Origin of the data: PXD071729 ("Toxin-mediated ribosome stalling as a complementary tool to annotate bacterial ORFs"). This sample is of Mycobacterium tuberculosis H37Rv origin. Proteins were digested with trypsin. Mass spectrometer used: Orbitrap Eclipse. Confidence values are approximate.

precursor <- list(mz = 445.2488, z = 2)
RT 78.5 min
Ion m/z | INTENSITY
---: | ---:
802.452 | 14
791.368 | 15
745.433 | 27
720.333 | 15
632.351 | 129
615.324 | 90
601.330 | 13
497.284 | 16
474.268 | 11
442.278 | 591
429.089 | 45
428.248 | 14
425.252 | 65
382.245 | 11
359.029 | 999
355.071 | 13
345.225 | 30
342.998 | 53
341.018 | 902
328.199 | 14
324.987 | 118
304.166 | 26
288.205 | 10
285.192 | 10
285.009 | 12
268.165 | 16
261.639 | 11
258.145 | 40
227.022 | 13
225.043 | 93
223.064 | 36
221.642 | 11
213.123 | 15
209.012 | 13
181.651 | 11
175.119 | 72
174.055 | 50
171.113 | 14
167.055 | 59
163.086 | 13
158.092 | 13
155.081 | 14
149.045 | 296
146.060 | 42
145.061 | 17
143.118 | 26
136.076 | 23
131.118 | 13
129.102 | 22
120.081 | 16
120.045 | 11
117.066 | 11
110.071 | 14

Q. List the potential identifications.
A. SGLW(kyn)PGLR, fairly confident

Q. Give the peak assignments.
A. 117.07 (a2), 145.06 (b2), 158.09 (y1-NH3), 175.12 (y1), 221.64 (y4^2), 258.15 (b3), 268.17 (int PGL), 288.21 (y2), 328.20 (y3-NH3), 345.23 (y3), 425.25 (y4-NH3), 442.28 (y4), 615.32 (y5-NH3), 632.35 (y5), 745.43 (y6), 802.45 (y7)

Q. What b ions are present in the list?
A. b2 and b3.

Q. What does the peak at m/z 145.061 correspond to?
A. The peak at m/z 145.061 comes from b2, that is, the first 2 residues (SG), charge 1+.

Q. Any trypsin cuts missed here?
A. None were missed.

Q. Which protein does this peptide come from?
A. Probable fatty oxidation protein FadB (fadB, O53872), residues 613 to 620.